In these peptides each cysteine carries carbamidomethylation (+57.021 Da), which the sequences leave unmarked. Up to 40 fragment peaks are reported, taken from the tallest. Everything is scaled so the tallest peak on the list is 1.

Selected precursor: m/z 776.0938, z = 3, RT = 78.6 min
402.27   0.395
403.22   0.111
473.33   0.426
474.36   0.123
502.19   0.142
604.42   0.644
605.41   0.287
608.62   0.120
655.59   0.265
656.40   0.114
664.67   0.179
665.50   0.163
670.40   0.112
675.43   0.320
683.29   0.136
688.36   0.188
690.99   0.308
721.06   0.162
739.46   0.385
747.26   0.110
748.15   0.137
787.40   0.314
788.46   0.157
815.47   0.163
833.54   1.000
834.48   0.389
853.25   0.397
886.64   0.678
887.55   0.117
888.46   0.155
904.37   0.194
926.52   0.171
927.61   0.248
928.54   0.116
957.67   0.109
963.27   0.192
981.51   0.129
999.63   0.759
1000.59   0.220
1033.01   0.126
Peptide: MLSAVDAVVLPGVGALGTAMANLR [very likely]
PTMs: none | Precursor mass error: +2.0 ppm | Intensity explained: 76% | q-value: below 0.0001 | From protein: Imidazole glycerol phosphate synthase subunit HisH (hisH, A0A9X5LUY4) | Protein positions: 41-64 | Precursor neutral mass: 2325.260 Da | Residues the ladder does not order: M1-V5, D6-A7, P11-A15, G17-T18, N22-R24
Peak annotations: y3 402.27, y4 473.33, y5 604.42, y6 675.43, y8 833.54, y14++ 664.67, y15++ 721.06, b5 502.19, b7 688.36, b8 787.40, b9 886.64, b10 999.63, b15++ 690.99, b20++ 927.61, b21++ 963.27, y8-H2O 815.47, b7-H2O 670.40, b19-H2O++ 853.25, b14++ or y14-H2O++ 655.59, y4 13C 474.36, y5 13C 605.41, b8 13C 788.46, y8 13C 834.48, b9 13C 887.55

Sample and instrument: This one is from Cutibacterium granulosum DSM 20700. Digestion: trypsin. Fragment spectra were generated by CID and measured on Orbitrap Fusion Lumos. Fragment masses are of low resolution, good to about 0.5 m/z.